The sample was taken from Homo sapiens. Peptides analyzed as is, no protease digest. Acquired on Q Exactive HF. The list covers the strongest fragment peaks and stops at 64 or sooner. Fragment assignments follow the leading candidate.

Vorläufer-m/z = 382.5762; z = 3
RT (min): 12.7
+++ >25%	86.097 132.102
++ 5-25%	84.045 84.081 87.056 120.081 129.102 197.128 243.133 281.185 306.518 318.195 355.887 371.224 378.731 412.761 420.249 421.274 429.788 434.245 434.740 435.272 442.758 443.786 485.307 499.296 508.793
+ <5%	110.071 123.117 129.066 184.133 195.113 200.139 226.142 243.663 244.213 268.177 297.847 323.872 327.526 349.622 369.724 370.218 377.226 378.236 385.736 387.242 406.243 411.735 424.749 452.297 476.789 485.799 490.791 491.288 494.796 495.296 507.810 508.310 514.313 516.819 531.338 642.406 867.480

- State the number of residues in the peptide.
  A total of 9 residues.

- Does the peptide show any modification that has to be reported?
  No, nothing to report.

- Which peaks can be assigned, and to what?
  132.102 = y1 +L, 531.338 = b4, 387.242 = b6^2 +KN, 443.786 = b7^2 +L, 507.810 = b8^2 +Q, 243.133 = y2-NH3, 268.177 = b2-NH3, 514.313 = b4-NH3, 642.406 = b5-NH3, 378.236 = b6-H2O^2, 378.731 = b6-NH3^2, 435.272 = b7-NH3^2, 499.296 = b8-NH3^2, 84.045 = imm Q-NH3, 84.081 = imm K-NH3, 86.097 = imm L/I, 87.056 = imm N, 120.081 = imm F

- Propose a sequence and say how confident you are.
  KRVFKNLQL 95%